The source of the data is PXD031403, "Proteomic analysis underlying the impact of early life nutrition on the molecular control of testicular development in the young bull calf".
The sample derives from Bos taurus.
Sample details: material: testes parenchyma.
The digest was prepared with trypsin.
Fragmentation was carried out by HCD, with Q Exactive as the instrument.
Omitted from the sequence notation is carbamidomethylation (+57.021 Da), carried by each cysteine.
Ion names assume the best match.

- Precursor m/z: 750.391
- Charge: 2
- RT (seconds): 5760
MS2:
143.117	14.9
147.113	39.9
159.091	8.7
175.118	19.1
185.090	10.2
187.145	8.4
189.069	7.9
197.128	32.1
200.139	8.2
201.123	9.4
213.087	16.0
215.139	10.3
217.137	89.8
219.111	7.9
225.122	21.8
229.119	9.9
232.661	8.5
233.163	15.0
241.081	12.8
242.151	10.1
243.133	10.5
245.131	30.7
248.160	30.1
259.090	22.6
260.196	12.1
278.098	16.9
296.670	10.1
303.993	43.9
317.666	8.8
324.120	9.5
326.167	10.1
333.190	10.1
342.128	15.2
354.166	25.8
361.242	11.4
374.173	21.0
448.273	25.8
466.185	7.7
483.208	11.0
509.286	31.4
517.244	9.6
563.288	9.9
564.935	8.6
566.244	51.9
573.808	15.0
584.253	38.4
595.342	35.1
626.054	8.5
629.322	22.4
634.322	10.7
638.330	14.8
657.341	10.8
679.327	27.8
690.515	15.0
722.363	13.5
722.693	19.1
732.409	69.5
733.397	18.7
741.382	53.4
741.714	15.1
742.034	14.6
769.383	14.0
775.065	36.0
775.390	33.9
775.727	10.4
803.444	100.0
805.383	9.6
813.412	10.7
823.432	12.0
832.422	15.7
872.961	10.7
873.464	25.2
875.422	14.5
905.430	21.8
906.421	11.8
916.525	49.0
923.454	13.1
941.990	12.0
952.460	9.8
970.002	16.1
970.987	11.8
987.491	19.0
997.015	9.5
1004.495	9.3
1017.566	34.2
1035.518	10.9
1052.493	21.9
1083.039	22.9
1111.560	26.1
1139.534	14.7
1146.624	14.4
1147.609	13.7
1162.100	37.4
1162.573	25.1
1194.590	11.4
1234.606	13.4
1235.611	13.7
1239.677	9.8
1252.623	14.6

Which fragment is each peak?
147.113 is y1 | 187.145 is internal TL-CO | 197.128 is a2 | 201.123 is internal SL | 215.139 is internal TL | 225.122 is b2 | 241.081 is internal EE-H2O | 243.133 is internal IE | 248.160 is y2 | 259.090 is internal EE | 326.167 is a3 | 354.166 is b3 | 361.242 is y3 | 448.273 is y4 | 466.185 is b4-NH3 | 483.208 is b4 | 509.286 is y9++ | 566.244 is b5-H2O | 573.808 is y10++ | 584.253 is b5 | 595.342 is y5 | 629.322 is y11-H2O++ | 638.330 is y11++ | 679.327 is b6-H2O | 732.409 is y6 | 741.382 is prec-H2O++ | 803.444 is y7 | 905.430 is b8 | 916.525 is y8 | 1017.566 is y9 | 1052.493 is b9 | 1139.534 is b10 | 1146.624 is y10 | 1234.606 is b11-H2O | 1235.611 is b11-H2O iso1 | 1252.623 is b11

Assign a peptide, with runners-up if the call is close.
(-17.03)-QIEETLAHFSLTK
ID confidence: firm, 99%